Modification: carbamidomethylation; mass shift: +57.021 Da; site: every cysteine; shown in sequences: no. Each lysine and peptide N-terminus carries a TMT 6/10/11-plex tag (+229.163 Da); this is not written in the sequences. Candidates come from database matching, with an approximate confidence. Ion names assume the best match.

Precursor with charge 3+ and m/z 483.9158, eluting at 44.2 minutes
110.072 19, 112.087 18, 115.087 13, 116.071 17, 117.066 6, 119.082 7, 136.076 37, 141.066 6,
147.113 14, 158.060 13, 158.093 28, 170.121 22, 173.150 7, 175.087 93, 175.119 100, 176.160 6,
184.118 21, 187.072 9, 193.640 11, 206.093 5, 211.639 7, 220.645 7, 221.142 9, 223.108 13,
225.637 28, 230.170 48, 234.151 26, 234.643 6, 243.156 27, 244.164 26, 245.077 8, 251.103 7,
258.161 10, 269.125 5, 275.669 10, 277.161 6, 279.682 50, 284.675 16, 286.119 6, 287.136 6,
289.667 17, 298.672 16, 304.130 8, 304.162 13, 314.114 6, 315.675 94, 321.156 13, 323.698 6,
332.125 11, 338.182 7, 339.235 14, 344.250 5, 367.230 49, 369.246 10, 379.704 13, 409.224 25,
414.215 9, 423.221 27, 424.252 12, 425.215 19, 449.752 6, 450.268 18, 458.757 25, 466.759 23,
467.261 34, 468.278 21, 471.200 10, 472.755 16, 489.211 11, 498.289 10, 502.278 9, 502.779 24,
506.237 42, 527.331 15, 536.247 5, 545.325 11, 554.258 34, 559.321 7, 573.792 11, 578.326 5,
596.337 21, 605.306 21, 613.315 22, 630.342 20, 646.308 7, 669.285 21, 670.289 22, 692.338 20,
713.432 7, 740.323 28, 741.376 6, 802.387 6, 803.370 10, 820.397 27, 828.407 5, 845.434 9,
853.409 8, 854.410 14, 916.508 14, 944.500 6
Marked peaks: y_1 +R 175.119; y_2 +E 304.162; y_3 +W[+15.9949] 506.237; y_4 +V 605.306; y_5 +S 692.338; y_6 +Q 820.397; b_1++ +R 193.640; b_2++ +E 258.161; b_3 +D 630.342; b_3++ 315.675; b_4++ +Q 379.704; b_5 +S 845.434; b_5++ 423.221; b_6 +V 944.500; b_6++ 472.755; b_7++ +W[+15.9949] 573.792; y_1-NH3 158.093; y_2-NH3 287.136; y_3-NH3 489.211; y_6-H2O 802.387; y_6-NH3 803.370; b_2-NH3 498.289; b_3-NH3 613.315; b_4-NH3 741.376; b_5-NH3 828.407; b_5-H2O++ 414.215; a_6 916.508; imm(R-NH3) 112.087; intact tag 230.170
Peptide: REDQSVW[+15.9949]ER
Assignment confidence: 90%
Other candidates: none
Mass error: +3.1 ppm; Explained intensity: 36%; Backbone bonds with an ion: 8 of 8; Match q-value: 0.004; Measured neutral mass: 1448.726 Da; Order not shown by the fragments: none

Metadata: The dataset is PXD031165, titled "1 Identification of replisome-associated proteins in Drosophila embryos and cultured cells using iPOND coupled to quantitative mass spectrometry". Organism(s): Drosophila melanogaster. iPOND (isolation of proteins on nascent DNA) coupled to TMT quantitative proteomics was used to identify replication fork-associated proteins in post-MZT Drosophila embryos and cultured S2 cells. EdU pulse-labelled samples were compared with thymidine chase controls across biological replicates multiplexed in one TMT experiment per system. Sample details: extract: iPOND streptavidin pull-down of EdU-labelled nascent chromatin; multiplexed conditions: EdU pulse and thymidine chase replicates. The proteins underwent trypsin digestion. Fragmented using HCD.